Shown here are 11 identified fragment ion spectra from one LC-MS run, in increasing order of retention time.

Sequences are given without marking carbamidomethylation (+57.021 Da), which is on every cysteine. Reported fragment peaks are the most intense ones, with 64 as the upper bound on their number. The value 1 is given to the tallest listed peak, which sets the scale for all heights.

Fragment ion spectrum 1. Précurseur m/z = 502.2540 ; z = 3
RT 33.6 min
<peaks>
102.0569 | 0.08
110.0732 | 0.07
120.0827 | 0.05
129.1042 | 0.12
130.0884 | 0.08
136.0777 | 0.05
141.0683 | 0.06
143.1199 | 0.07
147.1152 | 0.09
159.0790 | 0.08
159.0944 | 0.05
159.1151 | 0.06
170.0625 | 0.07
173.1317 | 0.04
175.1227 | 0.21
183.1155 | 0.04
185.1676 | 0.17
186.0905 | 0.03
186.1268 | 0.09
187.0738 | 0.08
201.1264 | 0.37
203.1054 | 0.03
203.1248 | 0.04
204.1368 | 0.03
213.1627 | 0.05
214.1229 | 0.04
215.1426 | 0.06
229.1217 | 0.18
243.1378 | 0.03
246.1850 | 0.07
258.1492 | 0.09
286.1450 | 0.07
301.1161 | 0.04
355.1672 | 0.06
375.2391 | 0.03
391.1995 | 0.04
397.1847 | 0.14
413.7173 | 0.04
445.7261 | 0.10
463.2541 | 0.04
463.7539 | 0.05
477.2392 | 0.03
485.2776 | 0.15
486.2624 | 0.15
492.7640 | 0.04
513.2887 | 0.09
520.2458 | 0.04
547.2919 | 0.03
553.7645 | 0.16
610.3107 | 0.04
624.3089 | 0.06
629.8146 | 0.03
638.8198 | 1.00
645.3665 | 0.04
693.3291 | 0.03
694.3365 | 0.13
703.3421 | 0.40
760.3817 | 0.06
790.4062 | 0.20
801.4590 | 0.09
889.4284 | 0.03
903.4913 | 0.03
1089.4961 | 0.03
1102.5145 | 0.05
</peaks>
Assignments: 175.1227 -> y(1) | 391.1995 -> y(3) | 520.2458 -> y(4) | 445.7261 -> y(7)^2 | 553.7645 -> y(9)^2 | 610.3107 -> y(10)^2 | 638.8198 -> y(11)^2 | 703.3421 -> y(12)^2 | 229.1217 -> b(2) | 286.1450 -> b(3) | 486.2624 -> b(5) | 1089.4961 -> y(9)-NH3 | 629.8146 -> y(11)-H2O^2 | 694.3365 -> y(12)-H2O^2 | 201.1264 -> a(2) | 258.1492 -> a(3) | 159.0790 -> internal EG-CO | 187.0738 -> internal EG | 102.0569 -> Imm-E
Proposed peptides:
#1 VEGISEVRDETDR: 99%
Explained intensity: 54%

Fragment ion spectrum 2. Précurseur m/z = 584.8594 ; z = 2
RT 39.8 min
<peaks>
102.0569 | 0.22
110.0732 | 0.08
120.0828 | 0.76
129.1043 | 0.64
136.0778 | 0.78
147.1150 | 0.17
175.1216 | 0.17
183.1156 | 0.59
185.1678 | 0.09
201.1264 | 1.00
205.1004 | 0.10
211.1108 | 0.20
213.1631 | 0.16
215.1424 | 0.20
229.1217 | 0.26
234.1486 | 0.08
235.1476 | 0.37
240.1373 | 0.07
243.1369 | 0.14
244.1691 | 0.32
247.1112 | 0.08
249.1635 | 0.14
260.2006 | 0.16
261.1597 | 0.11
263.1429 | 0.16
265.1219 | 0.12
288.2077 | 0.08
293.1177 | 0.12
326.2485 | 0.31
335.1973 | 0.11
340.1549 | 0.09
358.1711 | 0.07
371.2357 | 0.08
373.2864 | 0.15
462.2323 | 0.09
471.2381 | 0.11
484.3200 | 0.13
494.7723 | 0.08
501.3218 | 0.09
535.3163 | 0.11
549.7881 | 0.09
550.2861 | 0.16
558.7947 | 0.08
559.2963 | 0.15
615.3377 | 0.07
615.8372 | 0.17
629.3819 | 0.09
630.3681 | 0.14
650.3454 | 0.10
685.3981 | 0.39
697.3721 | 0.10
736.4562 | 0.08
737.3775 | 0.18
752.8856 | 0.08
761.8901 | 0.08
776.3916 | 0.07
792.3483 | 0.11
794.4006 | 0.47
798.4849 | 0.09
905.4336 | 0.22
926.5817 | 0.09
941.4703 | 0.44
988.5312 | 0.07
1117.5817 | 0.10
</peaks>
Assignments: 147.1150 -> y(1) | 261.1597 -> y(2) | 685.3981 -> y(6) | 798.4849 -> y(7) | 926.5817 -> y(8) | 243.1369 -> b(2) | 371.2357 -> b(3) | 484.3200 -> b(4) | 129.1043 -> y(1)-H2O | 215.1424 -> a(2) | 102.0569 -> Imm-E
Proposed peptides:
#1 IEKLPLVDNK: 90%
Explained intensity: 18%

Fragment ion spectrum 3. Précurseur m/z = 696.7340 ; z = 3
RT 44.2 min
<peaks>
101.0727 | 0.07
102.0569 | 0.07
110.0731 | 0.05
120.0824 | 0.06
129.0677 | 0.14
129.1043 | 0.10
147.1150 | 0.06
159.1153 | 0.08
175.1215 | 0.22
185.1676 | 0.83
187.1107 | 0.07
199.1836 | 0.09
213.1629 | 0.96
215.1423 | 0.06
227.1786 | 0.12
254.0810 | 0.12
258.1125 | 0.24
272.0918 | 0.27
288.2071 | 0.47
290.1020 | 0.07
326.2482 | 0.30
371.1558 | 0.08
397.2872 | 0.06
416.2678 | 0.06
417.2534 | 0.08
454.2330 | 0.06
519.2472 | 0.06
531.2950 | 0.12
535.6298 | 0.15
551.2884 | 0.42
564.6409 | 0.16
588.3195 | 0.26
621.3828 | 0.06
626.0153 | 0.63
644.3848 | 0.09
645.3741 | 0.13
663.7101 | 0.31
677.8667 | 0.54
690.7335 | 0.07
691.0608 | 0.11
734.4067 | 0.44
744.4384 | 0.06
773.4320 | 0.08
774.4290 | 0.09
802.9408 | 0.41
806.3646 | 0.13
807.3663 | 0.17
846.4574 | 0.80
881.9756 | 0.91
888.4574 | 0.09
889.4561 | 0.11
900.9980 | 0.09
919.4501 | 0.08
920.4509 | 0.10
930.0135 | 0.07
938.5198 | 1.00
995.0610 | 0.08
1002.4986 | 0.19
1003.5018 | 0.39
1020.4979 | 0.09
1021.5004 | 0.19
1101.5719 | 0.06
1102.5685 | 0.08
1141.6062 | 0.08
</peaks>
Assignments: 175.1215 -> y(1) | 288.2071 -> y(2) | 417.2534 -> y(3) | 744.4384 -> y(6) | 1141.6062 -> y(10) | 677.8667 -> y(12)^2 | 734.4067 -> y(13)^2 | 802.9408 -> y(14)^2 | 846.4574 -> y(15)^2 | 881.9756 -> y(16)^2 | 588.3195 -> y(16)^3 | 938.5198 -> y(17)^2 | 626.0153 -> y(17)^3 | 995.0610 -> y(18)^2 | 663.7101 -> y(18)^3 | 213.1629 -> b(2) | 326.2482 -> b(3) | 397.2872 -> b(4) | 621.3828 -> b(6) | 900.9980 -> b(17)^2 | 930.0135 -> y(17)-NH3^2 | 185.1676 -> a(2) | 690.7335 -> precursor-H2O^3 | 691.0608 -> precursor-NH3^3 | 199.1836 -> internal LL-CO | 227.1786 -> internal LL | 102.0569 -> Imm-E | 110.0731 -> Imm-H
Proposed peptides:
#1 VLLASHLGRPNGEVVEELR: 99%
Explained intensity: 67%
Probable second peptide in the scan: DSSVNDEIDQLR (2+, m/z 695.84): 290.1020 -> b(3) | 416.2678 -> y(3) | 531.2950 -> y(4) | 644.3848 -> y(5) | 773.4320 -> y(6) | 888.4574 -> y(7) | 1002.4986 -> y(8) | 1101.5719 -> y(9)

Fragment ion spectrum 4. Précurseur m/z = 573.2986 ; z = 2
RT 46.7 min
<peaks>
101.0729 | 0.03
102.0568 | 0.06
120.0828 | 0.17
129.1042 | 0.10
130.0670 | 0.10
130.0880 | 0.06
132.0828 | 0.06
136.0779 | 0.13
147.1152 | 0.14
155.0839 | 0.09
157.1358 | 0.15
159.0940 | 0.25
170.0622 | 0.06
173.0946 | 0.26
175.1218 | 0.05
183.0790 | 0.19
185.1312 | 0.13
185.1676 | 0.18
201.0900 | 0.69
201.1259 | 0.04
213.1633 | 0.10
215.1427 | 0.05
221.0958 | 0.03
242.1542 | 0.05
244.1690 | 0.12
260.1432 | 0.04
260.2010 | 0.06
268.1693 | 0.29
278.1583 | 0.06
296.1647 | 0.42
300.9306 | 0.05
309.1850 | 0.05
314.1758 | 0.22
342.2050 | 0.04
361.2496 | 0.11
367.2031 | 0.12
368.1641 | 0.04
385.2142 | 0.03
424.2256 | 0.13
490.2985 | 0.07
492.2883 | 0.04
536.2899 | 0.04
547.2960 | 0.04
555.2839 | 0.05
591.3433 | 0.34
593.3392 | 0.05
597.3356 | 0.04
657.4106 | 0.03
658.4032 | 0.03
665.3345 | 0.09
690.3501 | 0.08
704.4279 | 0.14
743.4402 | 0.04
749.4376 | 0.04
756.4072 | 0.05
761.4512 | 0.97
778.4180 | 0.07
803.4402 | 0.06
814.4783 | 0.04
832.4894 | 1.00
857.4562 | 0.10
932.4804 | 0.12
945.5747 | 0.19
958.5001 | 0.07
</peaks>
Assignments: 147.1152 -> y(1) | 278.1583 -> y(2) | 492.2883 -> y(4) | 593.3392 -> y(5) | 756.4072 -> y(6) | 857.4562 -> y(7) | 958.5001 -> y(8) | 129.1042 -> y(1)-H2O | 130.0880 -> y(1)-NH3 | 260.1432 -> a(2) | 136.0779 -> Imm-Y | 159.0940 -> Imm-W
Proposed peptides:
#1 WTTYTTLMK selected as M+1: 90%
Explained intensity: 12%
Probable second peptide in the scan: EAIAGLTETLK (2+, m/z 573.33): 201.0900 -> b(2) | 260.2010 -> y(2) | 314.1758 -> b(3) | 361.2496 -> y(3) | 385.2142 -> b(4) | 591.3433 -> y(5) | 704.4279 -> y(6) | 761.4512 -> y(7) | 832.4894 -> y(8) | 945.5747 -> y(9)

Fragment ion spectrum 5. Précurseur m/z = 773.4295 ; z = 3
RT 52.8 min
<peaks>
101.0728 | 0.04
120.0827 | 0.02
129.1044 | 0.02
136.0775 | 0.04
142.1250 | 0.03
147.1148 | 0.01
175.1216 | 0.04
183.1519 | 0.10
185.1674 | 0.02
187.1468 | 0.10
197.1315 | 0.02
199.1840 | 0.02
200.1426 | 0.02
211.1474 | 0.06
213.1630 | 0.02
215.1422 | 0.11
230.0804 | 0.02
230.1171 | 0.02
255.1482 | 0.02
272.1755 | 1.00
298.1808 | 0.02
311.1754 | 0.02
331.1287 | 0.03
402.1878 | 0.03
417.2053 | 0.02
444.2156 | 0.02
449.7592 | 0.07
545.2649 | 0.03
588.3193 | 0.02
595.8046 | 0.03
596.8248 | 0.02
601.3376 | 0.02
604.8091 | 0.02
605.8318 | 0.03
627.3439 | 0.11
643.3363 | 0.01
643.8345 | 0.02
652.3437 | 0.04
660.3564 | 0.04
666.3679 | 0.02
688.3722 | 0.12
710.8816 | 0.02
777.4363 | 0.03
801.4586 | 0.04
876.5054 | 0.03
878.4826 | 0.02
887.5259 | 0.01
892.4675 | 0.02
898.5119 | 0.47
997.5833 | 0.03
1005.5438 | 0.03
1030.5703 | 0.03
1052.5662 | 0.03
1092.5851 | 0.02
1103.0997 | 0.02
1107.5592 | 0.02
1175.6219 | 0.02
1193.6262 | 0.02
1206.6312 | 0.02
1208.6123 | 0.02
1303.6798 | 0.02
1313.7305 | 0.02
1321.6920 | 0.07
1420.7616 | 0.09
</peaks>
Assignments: 175.1216 -> y(1) | 272.1755 -> y(2) | 601.3376 -> y(5) | 688.3722 -> y(6) | 801.4586 -> y(7) | 898.5119 -> y(8) | 449.7592 -> y(8)^2 | 997.5833 -> y(9) | 1313.7305 -> y(12) | 1052.5662 -> y(19)^2 | 1103.0997 -> y(20)^2 | 215.1422 -> b(2) | 444.2156 -> b(4) | 545.2649 -> b(5) | 892.4675 -> b(8) | 1005.5438 -> b(9) | 1092.5851 -> b(10) | 1193.6262 -> b(11) | 1321.6920 -> b(12) | 1420.7616 -> b(13) | 710.8816 -> b(13)^2 | 255.1482 -> y(2)-NH3 | 197.1315 -> b(2)-H2O | 311.1754 -> b(3)-H2O | 1175.6219 -> b(11)-H2O | 588.3193 -> b(11)-H2O^2 | 1303.6798 -> b(12)-H2O | 652.3437 -> b(12)-H2O^2 | 187.1468 -> a(2) | 183.1519 -> internal PI-CO | 211.1474 -> internal PI | 230.0804 -> internal ND | 230.1171 -> internal TQ | 298.1808 -> internal PIS | 331.1287 -> internal TND | 417.2053 -> internal STLD | 627.3439 -> internal PISTLD | 101.0728 -> Imm-Q
Proposed peptides:
#1 ITNDTPIHLSTQVPISTLDPR: 99%
Explained intensity: 84%

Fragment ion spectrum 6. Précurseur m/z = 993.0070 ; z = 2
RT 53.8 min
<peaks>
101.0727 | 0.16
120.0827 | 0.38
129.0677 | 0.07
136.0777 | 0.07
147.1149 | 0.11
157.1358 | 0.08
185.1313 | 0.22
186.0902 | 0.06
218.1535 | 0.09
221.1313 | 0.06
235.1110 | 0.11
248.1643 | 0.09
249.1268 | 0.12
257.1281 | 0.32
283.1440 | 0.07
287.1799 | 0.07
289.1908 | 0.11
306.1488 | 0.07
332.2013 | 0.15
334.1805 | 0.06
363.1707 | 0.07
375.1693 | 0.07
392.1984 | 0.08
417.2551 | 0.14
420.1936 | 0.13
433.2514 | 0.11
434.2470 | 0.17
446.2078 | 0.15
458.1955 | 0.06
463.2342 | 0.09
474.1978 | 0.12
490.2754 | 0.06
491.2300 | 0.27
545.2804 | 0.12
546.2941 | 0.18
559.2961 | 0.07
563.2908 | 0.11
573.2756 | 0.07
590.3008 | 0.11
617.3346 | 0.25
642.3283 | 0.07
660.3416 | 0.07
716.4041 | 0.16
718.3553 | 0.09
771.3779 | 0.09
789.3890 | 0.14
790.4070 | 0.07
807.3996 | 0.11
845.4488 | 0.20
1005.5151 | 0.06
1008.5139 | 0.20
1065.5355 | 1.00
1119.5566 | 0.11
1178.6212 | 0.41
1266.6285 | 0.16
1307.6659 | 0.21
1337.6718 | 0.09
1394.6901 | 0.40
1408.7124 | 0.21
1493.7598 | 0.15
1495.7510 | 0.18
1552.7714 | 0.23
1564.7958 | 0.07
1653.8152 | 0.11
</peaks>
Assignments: 147.1149 -> y(1) | 218.1535 -> y(2) | 289.1908 -> y(3) | 417.2551 -> y(4) | 546.2941 -> y(5) | 617.3346 -> y(6) | 716.4041 -> y(7) | 845.4488 -> y(8) | 1008.5139 -> y(9) | 1065.5355 -> y(10) | 1178.6212 -> y(11) | 1307.6659 -> y(12) | 1408.7124 -> y(13) | 1495.7510 -> y(14) | 1552.7714 -> y(15) | 1653.8152 -> y(16) | 185.1313 -> b(2) | 332.2013 -> b(3) | 433.2514 -> b(4) | 490.2754 -> b(5) | 807.3996 -> b(8) | 559.2961 -> b(6)-H2O | 660.3416 -> b(7)-H2O | 789.3890 -> b(8)-H2O | 157.1358 -> a(2) | 221.1313 -> internal FT-CO | 249.1268 -> internal FT | 306.1488 -> internal FTG | 334.1805 -> internal IGY | 101.0727 -> Imm-Q | 120.0827 -> Imm-F | 136.0777 -> Imm-Y
Proposed peptides:
#1 LAFTGSTEIGYEVAEQAAK: 90%
Explained intensity: 60%
Probable second peptide in the scan: AGQYAVGAFNTNNLEWTK (2+, m/z 992.49): 129.0677 -> b(2) | 248.1643 -> y(2) | 257.1281 -> b(3) | 420.1936 -> b(4) | 434.2470 -> y(3) | 491.2300 -> b(5) | 563.2908 -> y(4) | 590.3008 -> b(6) | 1005.5151 -> y(8) | 1119.5566 -> y(9) | 1266.6285 -> y(10) | 1337.6718 -> y(11) | 1394.6901 -> y(12) | 1493.7598 -> y(13) | 1564.7958 -> y(14)

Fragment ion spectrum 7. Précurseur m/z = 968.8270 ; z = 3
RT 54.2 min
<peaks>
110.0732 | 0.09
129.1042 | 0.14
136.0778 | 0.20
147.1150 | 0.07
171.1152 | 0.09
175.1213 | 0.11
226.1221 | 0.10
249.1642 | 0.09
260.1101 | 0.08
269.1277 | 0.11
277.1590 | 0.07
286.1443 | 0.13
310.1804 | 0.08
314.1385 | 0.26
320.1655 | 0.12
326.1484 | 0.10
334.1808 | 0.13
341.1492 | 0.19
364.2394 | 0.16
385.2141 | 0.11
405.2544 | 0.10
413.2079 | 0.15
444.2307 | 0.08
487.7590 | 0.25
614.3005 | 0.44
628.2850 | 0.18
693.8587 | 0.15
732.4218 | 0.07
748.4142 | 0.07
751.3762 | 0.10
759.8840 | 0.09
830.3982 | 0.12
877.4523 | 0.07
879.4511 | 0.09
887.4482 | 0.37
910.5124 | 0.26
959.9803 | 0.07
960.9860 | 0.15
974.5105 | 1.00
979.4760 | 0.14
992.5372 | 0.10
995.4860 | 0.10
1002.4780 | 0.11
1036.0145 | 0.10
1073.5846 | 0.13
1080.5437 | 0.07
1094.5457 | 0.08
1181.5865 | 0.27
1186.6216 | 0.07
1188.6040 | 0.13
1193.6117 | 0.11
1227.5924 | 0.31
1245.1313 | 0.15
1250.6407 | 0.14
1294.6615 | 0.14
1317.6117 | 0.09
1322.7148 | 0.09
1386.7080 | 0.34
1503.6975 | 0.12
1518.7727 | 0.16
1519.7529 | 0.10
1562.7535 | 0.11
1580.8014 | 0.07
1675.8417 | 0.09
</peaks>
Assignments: 175.1213 -> y(1) | 748.4142 -> y(6) | 877.4523 -> y(7) | 974.5105 -> y(8) | 487.7590 -> y(8)^2 | 1073.5846 -> y(9) | 1188.6040 -> y(10) | 1386.7080 -> y(12) | 693.8587 -> y(12)^2 | 364.2394 -> b(3) | 732.4218 -> b(7) | 879.4511 -> b(8) | 992.5372 -> b(9) | 1193.6117 -> b(11) | 1250.6407 -> b(12) | 1518.7727 -> b(15) | 759.8840 -> b(15)^2 | 910.5124 -> y(8)-CH4SO | 1322.7148 -> y(12)-CH4SO | 751.3762 -> b(15)-NH3^2 | 269.1277 -> internal NGP | 314.1385 -> internal PTD | 326.1484 -> internal NGPG | 413.2079 -> internal PTDV | 110.0732 -> Imm-H
Proposed peptides:
#1 LLHPDGVM[Oxidation]LSNGPGNPTDVPEALEM[Oxidation]IR: 90%
Explained intensity: 45%
Probable second peptide in the scan: GLDISNVSHVYNFDIPQDPESYVHR (3+, m/z 967.81): 171.1152 -> b(2) | 286.1443 -> b(3) | 887.4482 -> y(7) | 1002.4780 -> y(8) | 1227.5924 -> y(10)

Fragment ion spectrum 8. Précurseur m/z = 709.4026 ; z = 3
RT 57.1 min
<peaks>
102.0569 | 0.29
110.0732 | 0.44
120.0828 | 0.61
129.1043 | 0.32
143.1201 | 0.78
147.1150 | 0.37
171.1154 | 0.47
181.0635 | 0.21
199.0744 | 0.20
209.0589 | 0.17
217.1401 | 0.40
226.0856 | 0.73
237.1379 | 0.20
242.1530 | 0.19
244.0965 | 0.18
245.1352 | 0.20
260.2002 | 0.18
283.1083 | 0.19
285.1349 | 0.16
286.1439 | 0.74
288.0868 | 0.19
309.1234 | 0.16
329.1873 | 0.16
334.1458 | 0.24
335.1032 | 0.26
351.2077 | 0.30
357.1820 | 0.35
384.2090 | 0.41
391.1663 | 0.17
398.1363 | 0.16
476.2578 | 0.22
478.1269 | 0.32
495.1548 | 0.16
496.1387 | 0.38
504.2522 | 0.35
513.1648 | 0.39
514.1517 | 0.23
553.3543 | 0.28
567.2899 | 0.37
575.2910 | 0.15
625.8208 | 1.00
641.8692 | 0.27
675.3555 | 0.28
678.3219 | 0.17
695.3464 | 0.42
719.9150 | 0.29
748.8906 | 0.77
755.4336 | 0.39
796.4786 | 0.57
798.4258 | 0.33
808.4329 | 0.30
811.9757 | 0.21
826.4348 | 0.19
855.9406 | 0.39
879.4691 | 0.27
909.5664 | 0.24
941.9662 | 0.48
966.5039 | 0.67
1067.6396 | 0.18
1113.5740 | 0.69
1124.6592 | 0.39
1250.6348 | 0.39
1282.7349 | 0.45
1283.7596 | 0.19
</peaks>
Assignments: 147.1150 -> y(1) | 260.2002 -> y(2) | 553.3543 -> y(5) | 796.4786 -> y(8) | 909.5664 -> y(9) | 1067.6396 -> y(11) | 1124.6592 -> y(12) | 1282.7349 -> y(14) | 641.8692 -> y(14)^2 | 719.9150 -> y(16)^2 | 755.4336 -> y(17)^2 | 811.9757 -> y(18)^2 | 171.1154 -> b(2) | 286.1439 -> b(3) | 357.1820 -> b(4) | 504.2522 -> b(5) | 129.1043 -> y(1)-H2O | 143.1201 -> a(2) | 329.1873 -> a(4) | 476.2578 -> a(5) | 242.1530 -> internal IAG | 334.1458 -> internal DAF | 110.0732 -> Imm-H | 120.0828 -> Imm-F
Proposed peptides:
#1 GLDAFIAGVGTGGTISGVGHVLK: 99%
Explained intensity: 40%
Probable second peptide in the scan: ENGDDVFVHFSAIQSEGFK (3+, m/z 709.34): 244.0965 -> b(2) | 351.2077 -> y(3) | 567.2899 -> y(5) | 695.3464 -> y(6) | 808.4329 -> y(7) | 879.4691 -> y(8) | 966.5039 -> y(9) | 1113.5740 -> y(10) | 1250.6348 -> y(11)

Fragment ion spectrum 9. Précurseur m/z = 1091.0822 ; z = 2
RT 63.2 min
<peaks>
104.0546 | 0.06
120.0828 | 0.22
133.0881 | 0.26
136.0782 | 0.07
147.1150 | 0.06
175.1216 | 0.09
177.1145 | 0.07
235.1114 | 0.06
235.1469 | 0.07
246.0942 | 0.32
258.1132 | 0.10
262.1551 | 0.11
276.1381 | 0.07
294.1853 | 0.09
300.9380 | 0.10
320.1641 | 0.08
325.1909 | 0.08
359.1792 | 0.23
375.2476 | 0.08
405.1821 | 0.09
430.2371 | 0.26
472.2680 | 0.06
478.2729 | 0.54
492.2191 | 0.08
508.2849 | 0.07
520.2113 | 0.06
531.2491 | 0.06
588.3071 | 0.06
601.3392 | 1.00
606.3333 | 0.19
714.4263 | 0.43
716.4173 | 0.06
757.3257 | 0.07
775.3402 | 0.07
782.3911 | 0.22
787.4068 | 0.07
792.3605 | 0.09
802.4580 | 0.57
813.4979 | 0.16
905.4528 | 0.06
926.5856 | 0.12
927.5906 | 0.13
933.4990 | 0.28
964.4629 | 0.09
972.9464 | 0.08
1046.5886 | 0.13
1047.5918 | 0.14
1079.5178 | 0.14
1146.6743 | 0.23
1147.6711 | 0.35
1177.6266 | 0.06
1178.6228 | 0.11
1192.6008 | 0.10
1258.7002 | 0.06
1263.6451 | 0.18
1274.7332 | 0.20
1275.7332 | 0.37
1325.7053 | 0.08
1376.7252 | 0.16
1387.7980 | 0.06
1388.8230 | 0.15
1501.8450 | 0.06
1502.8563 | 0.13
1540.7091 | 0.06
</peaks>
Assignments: 147.1150 -> y(1) | 430.2371 -> y(4) | 588.3071 -> y(6) | 1079.5178 -> y(11) | 1192.6008 -> y(12) | 1263.6451 -> y(13) | 1376.7252 -> y(14) | 320.1641 -> b(3) | 531.2491 -> y(11)-H2O^2 | 787.4068 -> b(8)-H2O | 235.1469 -> a(2) | 120.0828 -> Imm-F | 136.0782 -> Imm-Y
Proposed peptides:
#1 YVGLDGTVIAIDTFGASAPGEK: 90%
Explained intensity: 15%

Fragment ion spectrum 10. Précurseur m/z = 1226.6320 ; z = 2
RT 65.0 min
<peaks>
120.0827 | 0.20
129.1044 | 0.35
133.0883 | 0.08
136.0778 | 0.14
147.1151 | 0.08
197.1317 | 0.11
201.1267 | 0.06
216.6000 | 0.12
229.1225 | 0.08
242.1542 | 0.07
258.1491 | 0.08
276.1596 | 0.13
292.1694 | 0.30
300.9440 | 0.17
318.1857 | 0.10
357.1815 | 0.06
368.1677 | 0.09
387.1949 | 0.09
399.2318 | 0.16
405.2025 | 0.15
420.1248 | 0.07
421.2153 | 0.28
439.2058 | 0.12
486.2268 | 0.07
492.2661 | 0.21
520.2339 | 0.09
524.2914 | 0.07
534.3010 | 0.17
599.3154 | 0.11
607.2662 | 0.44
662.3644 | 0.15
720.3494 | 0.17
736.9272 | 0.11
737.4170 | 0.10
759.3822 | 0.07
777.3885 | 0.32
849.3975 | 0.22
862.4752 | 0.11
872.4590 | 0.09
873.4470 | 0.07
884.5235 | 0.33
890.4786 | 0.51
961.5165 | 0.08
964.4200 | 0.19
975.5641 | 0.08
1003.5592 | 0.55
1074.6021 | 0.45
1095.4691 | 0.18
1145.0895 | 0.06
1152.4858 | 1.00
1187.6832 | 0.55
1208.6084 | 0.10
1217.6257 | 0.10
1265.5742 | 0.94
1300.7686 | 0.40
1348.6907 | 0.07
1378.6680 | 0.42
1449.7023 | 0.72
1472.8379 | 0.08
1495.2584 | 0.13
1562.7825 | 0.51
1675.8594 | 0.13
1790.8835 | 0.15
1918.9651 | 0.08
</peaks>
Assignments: 147.1151 -> y(1) | 276.1596 -> y(2) | 405.2025 -> y(3) | 520.2339 -> y(4) | 607.2662 -> y(5) | 720.3494 -> y(6) | 849.3975 -> y(7) | 964.4200 -> y(8) | 1095.4691 -> y(9) | 1152.4858 -> y(10) | 1265.5742 -> y(11) | 1378.6680 -> y(12) | 1449.7023 -> y(13) | 1562.7825 -> y(14) | 1675.8594 -> y(15) | 1790.8835 -> y(16) | 1918.9651 -> y(17) | 1145.0895 -> y(20)^2 | 292.1694 -> b(2) | 421.2153 -> b(3) | 534.3010 -> b(4) | 662.3644 -> b(5) | 777.3885 -> b(6) | 890.4786 -> b(7) | 1003.5592 -> b(8) | 1074.6021 -> b(9) | 1187.6832 -> b(10) | 1300.7686 -> b(11) | 129.1044 -> y(1)-H2O | 258.1491 -> y(2)-H2O | 387.1949 -> y(3)-H2O | 759.3822 -> b(6)-H2O | 872.4590 -> b(7)-H2O | 873.4470 -> b(7)-NH3 | 862.4752 -> a(7) | 975.5641 -> a(8) | 1217.6257 -> precursor-H2O^2 | 201.1267 -> internal IS | 229.1225 -> internal DI | 242.1542 -> internal LQ | 357.1815 -> internal LQD | 486.2268 -> internal ELQD | 136.0778 -> Imm-Y
Proposed peptides:
#1 YKELQDIIAILGMDEISDEEK: 99%
Explained intensity: 81%

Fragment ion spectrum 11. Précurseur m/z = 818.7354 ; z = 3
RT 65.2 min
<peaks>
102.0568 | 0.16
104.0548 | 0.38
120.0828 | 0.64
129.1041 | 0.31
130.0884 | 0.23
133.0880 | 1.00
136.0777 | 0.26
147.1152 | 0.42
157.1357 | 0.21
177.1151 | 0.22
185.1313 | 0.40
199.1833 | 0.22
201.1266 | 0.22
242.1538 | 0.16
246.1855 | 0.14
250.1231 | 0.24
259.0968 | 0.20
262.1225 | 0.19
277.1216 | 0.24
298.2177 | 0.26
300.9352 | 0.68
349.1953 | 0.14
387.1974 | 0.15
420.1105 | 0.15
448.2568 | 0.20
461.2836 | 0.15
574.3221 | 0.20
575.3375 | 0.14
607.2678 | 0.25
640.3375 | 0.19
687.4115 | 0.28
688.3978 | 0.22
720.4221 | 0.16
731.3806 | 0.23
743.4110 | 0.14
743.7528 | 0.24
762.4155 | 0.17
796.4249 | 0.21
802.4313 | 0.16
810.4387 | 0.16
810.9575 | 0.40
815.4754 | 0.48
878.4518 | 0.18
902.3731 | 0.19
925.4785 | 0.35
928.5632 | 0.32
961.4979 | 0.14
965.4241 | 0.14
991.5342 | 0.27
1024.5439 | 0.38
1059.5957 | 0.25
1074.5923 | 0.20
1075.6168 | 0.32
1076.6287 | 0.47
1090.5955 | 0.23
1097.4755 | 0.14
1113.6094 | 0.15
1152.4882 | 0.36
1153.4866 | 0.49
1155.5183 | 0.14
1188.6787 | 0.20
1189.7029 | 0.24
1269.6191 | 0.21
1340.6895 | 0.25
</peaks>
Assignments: 147.1152 -> y(1) | 246.1855 -> y(2) | 574.3221 -> y(5) | 687.4115 -> y(6) | 815.4754 -> y(7) | 928.5632 -> y(8) | 1059.5957 -> y(9) | 925.4785 -> y(16)^2 | 129.1041 -> y(1)-H2O | 130.0884 -> y(1)-NH3 | 1113.6094 -> y(10)-NH3 | 902.3731 -> b(8)-NH3 | 102.0568 -> Imm-E | 104.0548 -> Imm-M | 120.0828 -> Imm-F
Proposed peptides:
#1 MNEETNVTFEEAMIQLDNVVK: 90%
Explained intensity: 27%

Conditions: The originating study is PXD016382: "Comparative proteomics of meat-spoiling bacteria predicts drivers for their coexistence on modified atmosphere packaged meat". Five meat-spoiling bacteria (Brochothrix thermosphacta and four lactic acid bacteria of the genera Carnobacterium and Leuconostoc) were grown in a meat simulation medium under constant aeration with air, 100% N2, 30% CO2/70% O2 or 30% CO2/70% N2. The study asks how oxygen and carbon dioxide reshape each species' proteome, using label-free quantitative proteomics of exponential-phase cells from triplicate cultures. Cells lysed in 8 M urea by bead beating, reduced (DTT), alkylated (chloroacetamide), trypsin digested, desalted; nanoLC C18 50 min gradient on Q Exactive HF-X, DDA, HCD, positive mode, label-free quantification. Conditions of this sample: material: bacterial cells; medium: meat simulation medium; time: exponential growth phase. The protein sample was treated with trypsin for digestion. Fragmentation by HCD; spectra measured on Q Exactive HF-X.